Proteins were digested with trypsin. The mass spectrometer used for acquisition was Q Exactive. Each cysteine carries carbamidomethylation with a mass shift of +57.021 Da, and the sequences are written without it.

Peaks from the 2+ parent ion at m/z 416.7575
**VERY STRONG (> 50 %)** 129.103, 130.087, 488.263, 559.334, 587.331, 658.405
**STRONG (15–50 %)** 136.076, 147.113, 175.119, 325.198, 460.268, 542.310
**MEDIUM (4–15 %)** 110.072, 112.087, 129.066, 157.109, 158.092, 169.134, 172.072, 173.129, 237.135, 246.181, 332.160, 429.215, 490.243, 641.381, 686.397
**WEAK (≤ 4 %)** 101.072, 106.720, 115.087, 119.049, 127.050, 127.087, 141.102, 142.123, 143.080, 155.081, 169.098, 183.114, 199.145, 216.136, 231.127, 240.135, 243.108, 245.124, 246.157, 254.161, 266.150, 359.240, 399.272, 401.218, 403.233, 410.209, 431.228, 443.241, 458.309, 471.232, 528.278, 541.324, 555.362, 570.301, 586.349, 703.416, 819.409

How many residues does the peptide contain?
It has 7 residues.

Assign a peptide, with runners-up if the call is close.
RPAYVVK (confidence 99%)

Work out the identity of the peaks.
112.09 [imm R-NH3] | 129.10 [y1-H2O] | 130.09 [y1-NH3] | 136.08 [imm Y] | 141.10 [internal PA-CO] | 147.11 [y1] | 169.10 [internal PA] | 199.15 [internal VV] | 237.14 [b2-NH3] | 246.18 [y2] | 254.16 [b2] | 325.20 [b3] | 332.16 [internal PAY] | 431.23 [internal PAYV] | 460.27 [a4] | 471.23 [b4-NH3] | 488.26 [b4] | 559.33 [a5] | 570.30 [b5-NH3] | 587.33 [b5] | 658.41 [a6] | 686.40 [b6]

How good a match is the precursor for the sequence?
Since the calculated m/z is 416.7556, the error works out to +4.5 ppm.